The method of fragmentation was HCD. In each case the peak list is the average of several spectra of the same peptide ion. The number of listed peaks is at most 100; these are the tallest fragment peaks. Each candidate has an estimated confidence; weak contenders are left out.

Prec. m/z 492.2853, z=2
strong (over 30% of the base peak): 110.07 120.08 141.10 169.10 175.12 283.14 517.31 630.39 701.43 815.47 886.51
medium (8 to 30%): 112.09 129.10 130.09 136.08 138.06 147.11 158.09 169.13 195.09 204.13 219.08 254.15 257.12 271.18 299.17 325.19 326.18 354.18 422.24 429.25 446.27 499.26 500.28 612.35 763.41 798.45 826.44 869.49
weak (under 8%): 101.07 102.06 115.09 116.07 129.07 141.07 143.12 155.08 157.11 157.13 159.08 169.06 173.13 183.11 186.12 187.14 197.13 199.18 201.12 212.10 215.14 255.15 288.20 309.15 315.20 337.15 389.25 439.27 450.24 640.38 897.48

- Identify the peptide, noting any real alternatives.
  PANALAGTLR, very high, 99%

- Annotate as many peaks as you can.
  {"175.12": "y1", "288.20": "y2", "389.25": "y3", "446.27": "y4", "517.31": "y5", "630.39": "y6", "701.43": "y7", "815.47": "y8", "886.51": "y9", "169.10": "b2", "283.14": "b3", "354.18": "b4", "157.11": "y1-H2O", "158.09": "y1-NH3", "271.18": "y2-NH3", "429.25": "y4-NH3", "500.28": "y5-NH3", "798.45": "y8-NH3", "869.49": "y9-NH3", "337.15": "b4-NH3", "141.10": "a2", "255.15": "a3", "326.18": "a4", "101.07": "int AG-CO", "129.07": "int AG", "141.07": "int GT-H2O", "159.08": "int GT", "187.14": "int TL-CO", "197.13": "int TL-H2O", "215.14": "int TL", "257.12": "int ANA", "299.17": "int NAL", "112.09": "imm(R-NH3)"}

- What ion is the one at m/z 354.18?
  The peak at m/z 354.18 comes from b4, that is, the first 4 residues (PANA), charge 1+.